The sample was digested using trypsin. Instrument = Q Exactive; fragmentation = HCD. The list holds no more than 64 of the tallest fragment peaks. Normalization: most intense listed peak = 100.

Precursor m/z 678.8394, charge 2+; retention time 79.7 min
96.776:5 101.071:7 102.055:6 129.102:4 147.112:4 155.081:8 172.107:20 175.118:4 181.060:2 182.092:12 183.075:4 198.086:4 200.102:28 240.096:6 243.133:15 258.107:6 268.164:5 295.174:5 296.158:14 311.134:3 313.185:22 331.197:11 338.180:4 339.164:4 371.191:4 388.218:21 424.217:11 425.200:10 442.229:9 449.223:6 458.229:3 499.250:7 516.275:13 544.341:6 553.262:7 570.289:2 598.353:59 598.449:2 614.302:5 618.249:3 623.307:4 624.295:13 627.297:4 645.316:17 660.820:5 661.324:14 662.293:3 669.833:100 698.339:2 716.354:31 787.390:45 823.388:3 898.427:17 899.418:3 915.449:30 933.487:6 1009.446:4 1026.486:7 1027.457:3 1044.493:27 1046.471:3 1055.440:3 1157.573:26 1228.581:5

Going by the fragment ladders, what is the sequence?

The 2+ precursor at m/z 678.8394 corresponds to a neutral mass of 1355.664 Da.

Series: y; read from: C-terminus; start: water plus a proton (19.018):
y1 147.112: +128.094 = K
y3 331.197: +184.085 = tentatively P + S, order unknown
y4 388.218: +57.021 = G
y5 516.275: +128.057 = Q
y6 645.316: +129.041 = E
y7 716.354: +71.038 = A
y8 787.390: +71.036 = A
y9 915.449: +128.059 = Q
y10 1044.493: +129.044 = E
y11 1157.573: +113.080 = L/I
From: last y ion; to: whole peptide (MH+); difference: 199.10 = tentatively A + Q, order unknown

Series: b; read from: N-terminus; start: a proton (1.007):
b2 200.102: +199.095 = tentatively A + Q, order unknown
b3 313.185: +113.083 = L/I
b4 442.229: +129.044 = E
b5 570.289: +128.060 = Q
b? 1026.486: +456.197 = a gap that this step does not resolve
What is left from the last b ion to MH+ less water: 312.17 = a gap that this step does not resolve

Together the steps give {199.095}LEQAAEQG{184.085}K, with each open stretch written as its mass. Each L may be isoleucine.

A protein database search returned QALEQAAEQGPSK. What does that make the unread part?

199.095: QA, 199.096 by calculation
184.085: PS, 184.085 by calculation
Peptide mass: 1355.668 Da (calculated).

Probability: 0.99
Fragment annotation: {"147.11": "y1", "331.20": "y3", "388.22": "y4", "516.28": "y5", "645.32": "y6", "716.35": "y7", "787.39": "y8", "915.45": "y9", "458.23": "y9^2+", "1044.49": "y10", "1157.57": "y11", "200.10": "b2", "313.19": "b3", "442.23": "b4", "570.29": "b5", "1026.49": "b10", "129.10": "y1-18", "371.19": "y4-17", "499.25": "y5-17", "698.34": "y7-18", "898.43": "y9-17", "449.22": "y9-18^2+", "1027.46": "y10-17", "182.09": "b2-18", "183.08": "b2-17", "295.17": "b3-18", "296.16": "b3-17", "424.22": "b4-18", "425.20": "b4-17", "553.26": "b5-17", "623.31": "b6-18", "624.30": "b6-17", "823.39": "b8-18", "1009.45": "b10-17", "101.07": "a1", "172.11": "a2", "669.83": "precursor-18^2+", "155.08": "internal GP", "240.10": "internal EQ-18", "243.13": "internal LE", "258.11": "internal EQ", "102.06": "imm E"}